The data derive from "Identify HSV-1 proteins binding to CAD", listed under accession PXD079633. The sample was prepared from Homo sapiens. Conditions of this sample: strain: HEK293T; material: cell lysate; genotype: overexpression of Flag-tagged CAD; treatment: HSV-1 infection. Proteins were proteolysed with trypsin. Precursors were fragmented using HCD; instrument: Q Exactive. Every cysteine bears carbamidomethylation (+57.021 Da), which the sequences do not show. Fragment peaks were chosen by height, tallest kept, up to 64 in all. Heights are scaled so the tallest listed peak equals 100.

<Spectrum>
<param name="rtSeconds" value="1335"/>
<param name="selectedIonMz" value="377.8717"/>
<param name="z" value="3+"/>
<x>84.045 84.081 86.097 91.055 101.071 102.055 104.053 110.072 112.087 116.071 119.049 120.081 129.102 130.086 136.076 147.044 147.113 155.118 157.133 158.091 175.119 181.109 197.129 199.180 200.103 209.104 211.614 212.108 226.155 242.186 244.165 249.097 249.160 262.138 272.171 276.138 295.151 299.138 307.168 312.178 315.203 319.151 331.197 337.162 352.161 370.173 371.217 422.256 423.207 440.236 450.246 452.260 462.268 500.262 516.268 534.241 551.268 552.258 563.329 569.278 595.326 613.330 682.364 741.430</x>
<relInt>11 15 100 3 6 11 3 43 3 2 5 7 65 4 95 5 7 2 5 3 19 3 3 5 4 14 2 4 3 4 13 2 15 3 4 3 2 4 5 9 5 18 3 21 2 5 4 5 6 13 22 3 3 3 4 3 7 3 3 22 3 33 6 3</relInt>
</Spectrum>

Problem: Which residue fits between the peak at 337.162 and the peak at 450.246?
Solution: gap=113.084; residue=leucine or isoleucine (L/I); residue mass=113.084

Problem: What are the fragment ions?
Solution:
175.119: y1
312.178: y2
440.236: y3
569.278: y4
682.364: y5
209.104: b2
337.162: b3
450.246: b4
563.329: b5
158.091: y1-NH3
295.151: y2-NH3
423.207: y3-NH3
212.108: y3-NH3(2+)
551.268: y4-H2O
552.258: y4-NH3
276.138: y4-H2O(2+)
319.151: b3-H2O
181.109: a2
200.103: AQ internal
84.045: immonium E-H2O
86.097: immonium L/I
101.071: immonium Q
102.055: immonium E
110.072: immonium H
112.087: immonium R-NH3

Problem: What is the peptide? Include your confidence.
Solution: HAQLLEQHR
Match confidence: 0.99

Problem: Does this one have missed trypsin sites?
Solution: None present.